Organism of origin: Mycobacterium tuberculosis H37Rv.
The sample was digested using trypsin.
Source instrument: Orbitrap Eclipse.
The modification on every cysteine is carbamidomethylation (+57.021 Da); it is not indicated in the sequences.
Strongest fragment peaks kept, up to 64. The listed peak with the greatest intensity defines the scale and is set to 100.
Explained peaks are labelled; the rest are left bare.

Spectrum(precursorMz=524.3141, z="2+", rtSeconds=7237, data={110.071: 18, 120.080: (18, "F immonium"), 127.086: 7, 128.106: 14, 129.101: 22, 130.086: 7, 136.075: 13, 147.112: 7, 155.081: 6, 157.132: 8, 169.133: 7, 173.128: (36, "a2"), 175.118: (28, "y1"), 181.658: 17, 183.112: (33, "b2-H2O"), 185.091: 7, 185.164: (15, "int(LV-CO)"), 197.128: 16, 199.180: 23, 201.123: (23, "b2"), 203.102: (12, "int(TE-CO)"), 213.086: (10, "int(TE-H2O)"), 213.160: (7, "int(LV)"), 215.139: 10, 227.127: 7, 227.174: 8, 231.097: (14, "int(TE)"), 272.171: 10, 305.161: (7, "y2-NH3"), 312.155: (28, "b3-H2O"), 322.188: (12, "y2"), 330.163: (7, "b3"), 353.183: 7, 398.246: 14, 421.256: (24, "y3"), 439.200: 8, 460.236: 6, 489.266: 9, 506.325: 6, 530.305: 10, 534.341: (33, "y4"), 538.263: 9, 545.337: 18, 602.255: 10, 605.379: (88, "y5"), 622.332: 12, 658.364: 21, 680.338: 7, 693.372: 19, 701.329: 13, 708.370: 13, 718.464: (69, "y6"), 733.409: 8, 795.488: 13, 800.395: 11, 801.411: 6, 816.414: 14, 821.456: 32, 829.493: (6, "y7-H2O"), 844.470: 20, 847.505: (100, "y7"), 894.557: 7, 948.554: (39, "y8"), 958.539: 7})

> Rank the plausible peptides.
#1 VTEIALVFR [very strong, 99%]

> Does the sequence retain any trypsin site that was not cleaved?
Missed sites: 0.

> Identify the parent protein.
Glucose-6-phosphate 1-dehydrogenase 2 (zwf2, P9WN73), residues 372 to 380.

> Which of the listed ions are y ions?
y1, y2, y3, y4, y5, y6, y7 and y8.